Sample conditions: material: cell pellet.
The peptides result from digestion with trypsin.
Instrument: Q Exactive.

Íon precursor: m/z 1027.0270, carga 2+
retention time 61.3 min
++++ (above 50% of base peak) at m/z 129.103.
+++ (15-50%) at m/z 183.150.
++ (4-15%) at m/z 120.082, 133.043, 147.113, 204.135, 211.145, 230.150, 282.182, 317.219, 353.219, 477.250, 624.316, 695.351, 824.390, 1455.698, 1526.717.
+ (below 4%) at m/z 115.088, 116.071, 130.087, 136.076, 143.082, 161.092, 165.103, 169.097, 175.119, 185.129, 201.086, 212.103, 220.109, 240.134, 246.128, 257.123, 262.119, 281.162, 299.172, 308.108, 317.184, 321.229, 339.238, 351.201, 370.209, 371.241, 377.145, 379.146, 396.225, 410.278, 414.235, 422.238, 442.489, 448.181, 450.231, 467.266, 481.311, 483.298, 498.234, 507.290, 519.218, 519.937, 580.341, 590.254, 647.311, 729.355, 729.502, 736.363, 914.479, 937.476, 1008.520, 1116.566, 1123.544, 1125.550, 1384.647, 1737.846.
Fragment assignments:
- 120.08: imm F
- 129.10: y_1-H2O
- 130.09: y_1-NH3
- 133.04: imm C(cam)
- 147.11: y_1
- 161.09: a_2
- 204.14: y_2
- 257.12: internal AAN
- 282.18: internal PIA
- 299.17: b_3-H2O
- 317.18: b_3
- 317.22: y_3
- 339.24: internal KPI
- 353.22: internal PIAA
- 370.21: internal IAAN
- 377.15: internal NFD
- 379.15: internal AFC[+57.0215]
- 396.23: b_4-H2O
- 410.28: internal KPIA
- 414.24: b_4
- 448.18: internal ANFD
- 477.25: y_4
- 580.34: b_6-H2O
- 624.32: y_5
- 695.35: y_6
- 824.39: y_7
- 937.48: y_8
- 1008.52: y_9
- 1116.57: b_11
- 1123.54: y_10
- 1384.65: y_12
- 1455.70: y_13
- 1526.72: y_14
Proposed peptide: STKPIAANFDAIEAFC[+57.0215]IGK (prob. 99%)
Precursor error: +2.2 ppm | Intensity explained: 71% | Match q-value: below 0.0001 | Protein: FMN-binding protein (FUT82_10680, A0A0B7GSV5) | Residues: 119-137 | Precursor neutral mass: 2052.039 Da